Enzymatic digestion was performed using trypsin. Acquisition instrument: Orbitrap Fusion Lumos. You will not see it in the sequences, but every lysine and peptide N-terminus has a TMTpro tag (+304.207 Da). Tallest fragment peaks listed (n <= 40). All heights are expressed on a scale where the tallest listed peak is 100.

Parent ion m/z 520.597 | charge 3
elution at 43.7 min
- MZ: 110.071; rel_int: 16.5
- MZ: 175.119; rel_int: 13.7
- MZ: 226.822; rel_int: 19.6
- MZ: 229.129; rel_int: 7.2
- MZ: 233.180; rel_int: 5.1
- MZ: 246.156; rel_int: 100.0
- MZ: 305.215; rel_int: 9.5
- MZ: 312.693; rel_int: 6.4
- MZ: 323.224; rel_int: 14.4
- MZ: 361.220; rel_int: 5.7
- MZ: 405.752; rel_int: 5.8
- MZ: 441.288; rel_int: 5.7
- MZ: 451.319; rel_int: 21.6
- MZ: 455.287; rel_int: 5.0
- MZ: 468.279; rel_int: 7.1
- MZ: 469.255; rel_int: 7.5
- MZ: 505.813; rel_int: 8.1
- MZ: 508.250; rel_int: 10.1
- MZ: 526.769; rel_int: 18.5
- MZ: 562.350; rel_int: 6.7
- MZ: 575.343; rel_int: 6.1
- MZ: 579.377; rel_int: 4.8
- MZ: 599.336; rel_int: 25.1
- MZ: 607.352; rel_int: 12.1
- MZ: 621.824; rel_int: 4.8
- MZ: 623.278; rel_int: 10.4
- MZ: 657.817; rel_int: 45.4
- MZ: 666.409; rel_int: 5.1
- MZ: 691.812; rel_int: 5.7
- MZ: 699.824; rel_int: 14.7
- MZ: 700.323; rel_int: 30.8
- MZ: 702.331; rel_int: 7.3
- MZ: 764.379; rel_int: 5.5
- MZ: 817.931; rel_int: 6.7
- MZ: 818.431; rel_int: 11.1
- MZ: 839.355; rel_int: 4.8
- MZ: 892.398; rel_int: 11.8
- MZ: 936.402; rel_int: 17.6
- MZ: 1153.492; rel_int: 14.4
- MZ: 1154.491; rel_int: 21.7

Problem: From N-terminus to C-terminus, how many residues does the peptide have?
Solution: Peptide length = 10 residues.

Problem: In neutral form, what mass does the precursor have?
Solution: It comes to 1558.769 Da, via (m/z − 1.00728) × 3.

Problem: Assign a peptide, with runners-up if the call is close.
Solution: YRPTDDFDAR
ID confidence: 99%

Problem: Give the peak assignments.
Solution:
m/z 246.16: y2
m/z 657.82: b8++
m/z 526.77: b6++
m/z 936.40: y8
m/z 175.12: y1
m/z 607.35: b2-NH3
m/z 623.28: y5
m/z 508.25: y4
m/z 305.22: tag ion
m/z 469.26: b5++
m/z 229.13: y2-NH3
m/z 468.28: b1
m/z 312.69: b2++
m/z 361.22: b3++
m/z 839.36: y7

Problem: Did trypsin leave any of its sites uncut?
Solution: The peptide contains none.

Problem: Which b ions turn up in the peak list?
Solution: b1, b2, b3, b5, b6 and b8.

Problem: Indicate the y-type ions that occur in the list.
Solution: y1, y2, y4, y5, y7 and y8.

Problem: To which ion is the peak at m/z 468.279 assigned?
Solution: Peak m/z 468.279 -> b1: the first residue (Y), charge 1+.